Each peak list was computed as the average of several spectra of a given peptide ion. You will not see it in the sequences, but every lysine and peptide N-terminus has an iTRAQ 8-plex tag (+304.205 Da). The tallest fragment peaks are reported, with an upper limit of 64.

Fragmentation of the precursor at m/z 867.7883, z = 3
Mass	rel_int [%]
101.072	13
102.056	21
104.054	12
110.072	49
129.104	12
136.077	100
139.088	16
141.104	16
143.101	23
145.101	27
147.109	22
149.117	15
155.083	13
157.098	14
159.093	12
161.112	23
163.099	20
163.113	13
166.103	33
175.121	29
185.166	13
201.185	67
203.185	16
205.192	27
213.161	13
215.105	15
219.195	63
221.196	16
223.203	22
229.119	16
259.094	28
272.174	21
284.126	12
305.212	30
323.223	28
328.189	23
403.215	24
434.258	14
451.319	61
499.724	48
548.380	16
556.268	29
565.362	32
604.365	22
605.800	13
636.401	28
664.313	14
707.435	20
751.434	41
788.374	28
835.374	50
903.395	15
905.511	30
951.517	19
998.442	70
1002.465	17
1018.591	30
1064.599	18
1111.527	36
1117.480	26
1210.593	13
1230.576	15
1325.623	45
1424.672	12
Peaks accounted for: y1 = 451.319, y2 = 565.362, y3 = 636.401, y4 = 707.435, y6 = 951.517, y7 = 1064.599, b3 = 664.313, b5 = 835.374, b6 = 998.442, b7 = 1111.527, b8 = 1210.593, b9 = 1325.623, int. LVD = 328.189, immonium E = 102.056, immonium Y = 136.077, cleaved tag = 305.212
Rank 1: DEDGNYLVDVILDEAANK
ID confidence: secure
Calculated mass: 2600.3431 Da | Share of listed intensity explained: 34% | Protein's organism: Escherichia coli | Stretches of unproven order: D1-D3, G4-N5, V10-I11, D13-E14

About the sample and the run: The sample was taken from Escherichia coli. Fragmented by HCD.